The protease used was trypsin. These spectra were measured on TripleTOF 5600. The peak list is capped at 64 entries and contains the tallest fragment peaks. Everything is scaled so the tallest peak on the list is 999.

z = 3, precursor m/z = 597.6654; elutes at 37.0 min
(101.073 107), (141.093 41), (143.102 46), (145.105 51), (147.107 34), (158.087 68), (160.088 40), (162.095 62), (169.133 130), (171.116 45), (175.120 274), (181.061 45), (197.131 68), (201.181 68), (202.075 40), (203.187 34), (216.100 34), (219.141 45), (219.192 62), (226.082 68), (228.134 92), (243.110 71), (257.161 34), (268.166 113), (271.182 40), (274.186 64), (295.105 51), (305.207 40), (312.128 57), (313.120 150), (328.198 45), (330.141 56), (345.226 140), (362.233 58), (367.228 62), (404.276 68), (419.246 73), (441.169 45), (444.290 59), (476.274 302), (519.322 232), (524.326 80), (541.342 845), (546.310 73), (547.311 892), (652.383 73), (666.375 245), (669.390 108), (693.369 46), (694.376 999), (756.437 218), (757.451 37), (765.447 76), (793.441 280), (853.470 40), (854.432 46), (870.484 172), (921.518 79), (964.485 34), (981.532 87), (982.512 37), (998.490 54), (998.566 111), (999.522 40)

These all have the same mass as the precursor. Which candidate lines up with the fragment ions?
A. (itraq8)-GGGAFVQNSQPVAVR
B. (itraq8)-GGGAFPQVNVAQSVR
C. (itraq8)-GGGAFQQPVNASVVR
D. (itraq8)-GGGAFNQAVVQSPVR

Best fit: A
Count of matched b and y ions: 14 for A, 6 for B, 6 for C and 6 for D.

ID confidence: high
Ion assignments:
694.376,b5
547.311,b4
541.342,y5
476.274,b3
793.441,b6
175.120,y1
756.437,y7
870.484,y8
345.226,y3
268.166,int. PVA
228.134,int. VQ
524.326,y5-NH3
921.518,b7
652.383,y6-NH3
243.110,int. QN
274.186,y2
444.290,y4
362.233,b1
312.128,int. QNS-H2O
330.141,int. QNS
328.198,y3-NH3
271.182,y5++
257.161,y2-NH3